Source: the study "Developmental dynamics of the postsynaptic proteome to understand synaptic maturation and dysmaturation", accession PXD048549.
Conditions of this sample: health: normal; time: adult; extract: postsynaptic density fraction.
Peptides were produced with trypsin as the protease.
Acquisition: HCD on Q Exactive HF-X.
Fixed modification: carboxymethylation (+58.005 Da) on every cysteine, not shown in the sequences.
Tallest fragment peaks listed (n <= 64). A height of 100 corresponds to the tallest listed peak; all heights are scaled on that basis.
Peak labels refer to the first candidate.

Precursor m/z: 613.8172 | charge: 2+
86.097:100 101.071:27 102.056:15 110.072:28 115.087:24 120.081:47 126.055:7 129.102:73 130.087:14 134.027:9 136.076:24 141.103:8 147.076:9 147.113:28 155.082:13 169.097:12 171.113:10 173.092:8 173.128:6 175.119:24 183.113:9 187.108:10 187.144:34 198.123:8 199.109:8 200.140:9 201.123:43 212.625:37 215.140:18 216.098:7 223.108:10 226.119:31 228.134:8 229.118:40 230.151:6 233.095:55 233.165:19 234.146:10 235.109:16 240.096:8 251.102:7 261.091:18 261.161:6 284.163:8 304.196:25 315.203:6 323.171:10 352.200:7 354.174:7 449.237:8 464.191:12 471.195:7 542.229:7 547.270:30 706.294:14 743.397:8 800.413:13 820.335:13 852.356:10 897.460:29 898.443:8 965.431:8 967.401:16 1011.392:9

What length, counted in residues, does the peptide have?
12 amino acid residues.

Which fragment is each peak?
86.097  imm(L/I)
102.056  imm(E)
129.102  y1-H2O
130.087  y1-NH3
147.113  y1
201.123  a2
229.118  b2
234.146  y2
284.163  internal VPS
449.237  y9^2+
547.270  y5
743.397  y7
800.413  y8
897.460  y9

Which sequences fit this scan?
- DLTPGPVPSESK (0.99)

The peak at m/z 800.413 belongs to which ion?
The peak at m/z 800.413 comes from y8, that is, the last 8 residues (GPVPSESK), charge 1+.

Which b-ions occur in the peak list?
b2.

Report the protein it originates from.
G protein-coupled receptor 158 (GPR158, F7HR18, Callithrix jacchus), residues 1013 to 1024.